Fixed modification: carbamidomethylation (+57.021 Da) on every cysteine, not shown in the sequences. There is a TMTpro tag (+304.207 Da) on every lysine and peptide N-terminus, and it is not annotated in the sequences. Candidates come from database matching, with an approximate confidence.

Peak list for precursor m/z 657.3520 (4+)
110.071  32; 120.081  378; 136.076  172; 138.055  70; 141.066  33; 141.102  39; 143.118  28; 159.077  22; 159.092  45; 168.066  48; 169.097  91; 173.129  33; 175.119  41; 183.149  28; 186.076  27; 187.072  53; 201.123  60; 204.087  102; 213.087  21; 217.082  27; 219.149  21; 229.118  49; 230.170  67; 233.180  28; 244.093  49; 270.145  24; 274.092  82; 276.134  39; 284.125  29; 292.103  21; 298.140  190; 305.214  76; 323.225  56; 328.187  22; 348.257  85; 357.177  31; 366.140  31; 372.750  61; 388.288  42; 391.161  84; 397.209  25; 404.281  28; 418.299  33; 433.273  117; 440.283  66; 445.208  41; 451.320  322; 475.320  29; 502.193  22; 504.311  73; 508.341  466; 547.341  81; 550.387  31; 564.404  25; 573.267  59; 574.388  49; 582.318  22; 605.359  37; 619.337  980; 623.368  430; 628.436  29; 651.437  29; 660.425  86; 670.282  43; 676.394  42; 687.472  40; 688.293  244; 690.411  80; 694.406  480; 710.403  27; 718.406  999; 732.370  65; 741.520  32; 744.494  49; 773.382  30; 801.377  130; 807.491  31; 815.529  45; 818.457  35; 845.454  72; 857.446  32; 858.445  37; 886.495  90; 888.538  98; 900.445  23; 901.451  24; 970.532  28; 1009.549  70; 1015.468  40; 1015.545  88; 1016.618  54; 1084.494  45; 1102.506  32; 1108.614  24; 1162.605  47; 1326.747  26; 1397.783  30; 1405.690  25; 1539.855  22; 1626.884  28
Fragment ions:
mz,ion
120.081,immonium F
141.102,internal PA-CO
159.077,internal AD-CO
169.097,internal PA
173.129,internal SI-CO
187.072,internal AD
201.123,internal SI
229.118,internal DL
244.093,internal QD
276.134,internal FQ
298.140,internal PAE
305.214,tag ion
328.187,internal DLV
357.177,internal QDL
391.161,internal FQD
397.209,internal VPAE
433.273,b1
445.208,internal PAEF
451.320,y1
504.311,b2
508.341,y2
573.267,internal PAEFQ
605.359,y3-H2O
619.337,b3
623.368,y3
676.394,y4-H2O
688.293,internal PAEFQD
690.411,a4
694.406,y4
718.406,b4
807.491,y5
886.495,b6
1009.549,y7
1015.545,b7
1108.614,y8
1162.605,b8
1405.690,b10
Peptide: QADVPAEFQDLVDSIADGK
Reliability: high
Calculated mass: 2625.3783 Da; Cleavages seen: 15 of 18; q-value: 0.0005; Measured neutral mass: 2625.379 Da; Order not shown by the fragments: P5-A6, Q9-D10, D13-S14

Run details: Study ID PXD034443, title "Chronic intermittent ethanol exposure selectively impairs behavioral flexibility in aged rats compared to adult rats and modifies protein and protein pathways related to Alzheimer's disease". The biological source of the sample is Rattus norvegicus. Proteolysis: trypsin. Acquired on Q Exactive HF.